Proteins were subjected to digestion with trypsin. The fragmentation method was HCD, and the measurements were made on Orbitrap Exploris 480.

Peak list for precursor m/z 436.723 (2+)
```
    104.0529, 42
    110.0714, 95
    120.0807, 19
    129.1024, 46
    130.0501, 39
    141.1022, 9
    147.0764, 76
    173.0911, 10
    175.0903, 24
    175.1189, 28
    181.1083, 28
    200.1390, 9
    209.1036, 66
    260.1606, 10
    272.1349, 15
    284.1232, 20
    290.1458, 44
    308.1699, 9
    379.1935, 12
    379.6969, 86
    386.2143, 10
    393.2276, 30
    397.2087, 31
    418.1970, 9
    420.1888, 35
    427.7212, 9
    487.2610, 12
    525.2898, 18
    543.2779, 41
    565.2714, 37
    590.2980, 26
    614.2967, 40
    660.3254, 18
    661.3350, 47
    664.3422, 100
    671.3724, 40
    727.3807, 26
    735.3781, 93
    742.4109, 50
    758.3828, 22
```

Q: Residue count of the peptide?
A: It contains 8 residues.

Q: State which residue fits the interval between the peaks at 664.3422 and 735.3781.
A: Gap of 71.0359 observed, consistent with residue mass 71.0371 for alanine (A).

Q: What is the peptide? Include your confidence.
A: HAVGDAFR
How sure: 98%

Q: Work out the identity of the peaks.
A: 110.0714 is Imm-H, 120.0807 is Imm-F, 175.1189 is y1, 181.1083 is a2, 209.1036 is b2, 308.1699 is b3, 393.2276 is y3, 427.7212 is prec-H2O(2+), 565.2714 is y5, 664.3422 is y6, 735.3781 is y7